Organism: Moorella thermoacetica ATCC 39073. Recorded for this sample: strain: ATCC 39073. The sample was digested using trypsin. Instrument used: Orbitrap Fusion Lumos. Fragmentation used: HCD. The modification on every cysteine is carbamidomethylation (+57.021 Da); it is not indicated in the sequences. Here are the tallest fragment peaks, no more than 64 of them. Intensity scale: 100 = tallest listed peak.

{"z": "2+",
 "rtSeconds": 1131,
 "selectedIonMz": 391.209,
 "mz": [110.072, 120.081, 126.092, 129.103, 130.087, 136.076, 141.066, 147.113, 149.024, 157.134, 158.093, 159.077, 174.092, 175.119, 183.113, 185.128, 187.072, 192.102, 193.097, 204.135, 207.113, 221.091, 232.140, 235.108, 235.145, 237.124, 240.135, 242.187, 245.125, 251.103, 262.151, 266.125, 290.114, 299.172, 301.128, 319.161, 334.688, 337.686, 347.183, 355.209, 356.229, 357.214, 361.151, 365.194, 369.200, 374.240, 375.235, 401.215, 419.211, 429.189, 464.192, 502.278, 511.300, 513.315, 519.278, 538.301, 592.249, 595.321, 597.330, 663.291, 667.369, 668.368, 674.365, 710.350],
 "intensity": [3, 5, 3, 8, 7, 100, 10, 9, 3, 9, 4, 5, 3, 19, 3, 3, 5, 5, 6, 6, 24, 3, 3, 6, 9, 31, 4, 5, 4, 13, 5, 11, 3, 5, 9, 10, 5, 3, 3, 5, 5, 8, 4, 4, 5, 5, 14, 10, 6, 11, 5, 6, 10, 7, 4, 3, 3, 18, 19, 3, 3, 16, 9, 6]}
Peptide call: VYSIDGK, favoured, 75% / ANGYLSR isolated at M+1, outside chance, 10%
Ion assignments, taking the likeliest candidate: y1-H2O 129.103, y1-NH3 130.087, imm Y 136.076, y1 147.113, y2 204.135, a2 235.145, b2-H2O 245.125, y3 319.161, y5 519.278